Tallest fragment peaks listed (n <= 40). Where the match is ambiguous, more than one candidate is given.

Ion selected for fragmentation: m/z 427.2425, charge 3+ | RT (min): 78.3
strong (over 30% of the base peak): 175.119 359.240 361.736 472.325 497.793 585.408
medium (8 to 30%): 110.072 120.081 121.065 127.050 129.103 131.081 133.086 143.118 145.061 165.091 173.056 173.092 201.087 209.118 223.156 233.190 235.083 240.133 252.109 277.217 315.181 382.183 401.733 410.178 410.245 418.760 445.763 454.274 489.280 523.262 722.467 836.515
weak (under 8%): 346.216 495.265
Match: DGLSANHILAIR (99%)
Modifications: none
Formula: C55H94N18O17
Monoisotopic mass: 1278.7044 Da
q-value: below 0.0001
Neutral mass: 1278.706 Da
Order not fixed by the main ion series: D1-G2, A10-I11
Peak annotations:
- 110.072: Imm-H
- 145.061: a2
- 173.056: b2
- 175.119: y1
- 252.109: int. NH
- 359.240: y3
- 361.736: y6++
- 410.178: int. SANH
- 410.245: y7-NH3++
- 418.760: y7++
- 445.763: y8-NH3++
- 454.274: y8++
- 472.325: y4
- 489.280: y9-NH3++
- 497.793: y9++
- 585.408: y5
- 722.467: y6
- 836.515: y7

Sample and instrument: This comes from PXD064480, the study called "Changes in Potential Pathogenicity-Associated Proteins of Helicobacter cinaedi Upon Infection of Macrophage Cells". Organism of origin: Helicobacter cinaedi CCUG 18818 = ATCC BAA-847. Bacterial cells lysed in SDS/urea, reduced with DTT, alkylated with iodoacetamide, trypsin digested, StageTip desalted; nanoLC on 50 cm C18 column, Q Exactive HF-X DDA top-15 HCD; Mascot and X! Tandem search. Sample details: strain: ATCC BAA-847. For digestion, trypsin was used.